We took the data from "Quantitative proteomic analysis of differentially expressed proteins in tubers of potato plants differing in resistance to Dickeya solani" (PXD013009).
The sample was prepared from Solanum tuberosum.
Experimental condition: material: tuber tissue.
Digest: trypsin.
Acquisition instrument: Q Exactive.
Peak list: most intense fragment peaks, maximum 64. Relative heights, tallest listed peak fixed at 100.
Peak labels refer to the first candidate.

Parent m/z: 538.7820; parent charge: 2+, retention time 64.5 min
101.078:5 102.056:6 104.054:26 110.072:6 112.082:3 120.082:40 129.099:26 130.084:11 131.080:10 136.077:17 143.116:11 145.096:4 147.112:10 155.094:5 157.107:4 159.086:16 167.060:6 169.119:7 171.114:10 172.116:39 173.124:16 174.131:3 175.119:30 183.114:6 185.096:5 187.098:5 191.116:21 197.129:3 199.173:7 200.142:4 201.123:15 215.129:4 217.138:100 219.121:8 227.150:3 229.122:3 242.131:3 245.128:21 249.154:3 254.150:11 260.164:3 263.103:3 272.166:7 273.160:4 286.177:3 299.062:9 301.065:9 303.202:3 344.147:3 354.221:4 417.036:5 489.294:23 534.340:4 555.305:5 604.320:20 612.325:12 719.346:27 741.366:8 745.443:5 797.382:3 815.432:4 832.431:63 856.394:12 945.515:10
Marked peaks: 104.054 = M immonium | 157.107 = y1-H2O | 175.119 = y1 | 217.138 = a2 | 344.147 = int. LDD | 489.294 = y3 | 604.320 = y4 | 719.346 = y5 | 832.431 = y6 | 945.515 = y7
Assignment: MILDDWKR (prob. 99%)
PTMs: none | Formula: C48H77N13O13S | Mass error: +0.9 ppm | Explained intensity: 39% | Residues the ladder does not order: W6-K7